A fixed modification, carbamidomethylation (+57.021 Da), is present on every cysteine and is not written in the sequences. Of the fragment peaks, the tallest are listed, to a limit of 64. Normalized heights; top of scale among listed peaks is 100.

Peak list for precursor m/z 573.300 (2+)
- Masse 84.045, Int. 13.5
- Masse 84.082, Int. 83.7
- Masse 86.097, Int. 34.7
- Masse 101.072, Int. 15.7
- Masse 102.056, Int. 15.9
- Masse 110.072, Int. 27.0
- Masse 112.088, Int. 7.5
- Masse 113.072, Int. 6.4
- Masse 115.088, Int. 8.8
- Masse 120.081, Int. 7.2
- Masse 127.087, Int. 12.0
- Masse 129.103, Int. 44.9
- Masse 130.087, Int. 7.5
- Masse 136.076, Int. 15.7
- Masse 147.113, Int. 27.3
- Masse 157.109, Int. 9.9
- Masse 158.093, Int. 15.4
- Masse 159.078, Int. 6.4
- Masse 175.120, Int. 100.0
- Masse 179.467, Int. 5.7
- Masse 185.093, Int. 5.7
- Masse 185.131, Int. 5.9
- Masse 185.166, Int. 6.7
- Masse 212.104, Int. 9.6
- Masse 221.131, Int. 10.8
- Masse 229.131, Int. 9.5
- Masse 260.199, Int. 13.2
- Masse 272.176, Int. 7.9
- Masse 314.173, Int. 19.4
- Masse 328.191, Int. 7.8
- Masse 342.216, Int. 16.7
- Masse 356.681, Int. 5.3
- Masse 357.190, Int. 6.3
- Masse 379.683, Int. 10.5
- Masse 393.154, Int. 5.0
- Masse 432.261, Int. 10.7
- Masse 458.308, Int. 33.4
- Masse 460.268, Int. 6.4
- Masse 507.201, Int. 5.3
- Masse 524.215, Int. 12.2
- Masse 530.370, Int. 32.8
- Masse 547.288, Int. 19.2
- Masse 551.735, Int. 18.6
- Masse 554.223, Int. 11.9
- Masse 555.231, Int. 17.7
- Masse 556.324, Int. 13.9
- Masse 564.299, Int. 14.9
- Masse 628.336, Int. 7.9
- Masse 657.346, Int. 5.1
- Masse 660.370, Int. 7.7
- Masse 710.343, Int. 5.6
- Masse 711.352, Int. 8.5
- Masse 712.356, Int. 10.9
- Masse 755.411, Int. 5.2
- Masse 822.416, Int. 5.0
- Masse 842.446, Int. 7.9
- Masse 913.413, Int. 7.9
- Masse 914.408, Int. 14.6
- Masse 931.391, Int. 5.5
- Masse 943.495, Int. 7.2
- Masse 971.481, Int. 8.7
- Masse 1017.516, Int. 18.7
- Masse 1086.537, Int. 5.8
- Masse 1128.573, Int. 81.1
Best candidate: RAEELGVSER - firm, 99%
PTMs: none
Formula: C46H80N16O18
Calculated mass: 1144.5836 Da
Bond coverage: 6 of 9
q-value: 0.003
Neutral mass: 1144.585 Da
Stretches of unproven order: R1-E3, G6-V7
Labelled peaks: [(84.045, "immonium E-18"), (86.097, "immonium L/I"), (102.056, "immonium E"), (112.088, "immonium R-17"), (157.109, "y1-18"), (158.093, "y1-17"), (175.120, "y1"), (357.190, "b3"), (547.288, "y5"), (564.299, "precursor-18^2+"), (660.370, "y6"), (755.411, "b7"), (842.446, "b8"), (943.495, "a9"), (971.481, "b9")]

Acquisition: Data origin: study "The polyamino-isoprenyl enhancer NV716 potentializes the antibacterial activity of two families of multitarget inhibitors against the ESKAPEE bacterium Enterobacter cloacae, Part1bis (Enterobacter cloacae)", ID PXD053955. The specimen is from Enterobacter cloacae. Recorded for this sample: strain: ATCC 23355; material: cell lysate; extract: streptavidin enrichment of click-labelled proteins. The digestion used trypsin. Tandem mass spectra were obtained on Q Exactive Plus. Processing: isotope clusters collapsed and converted to charge 1; other peaks left as measured.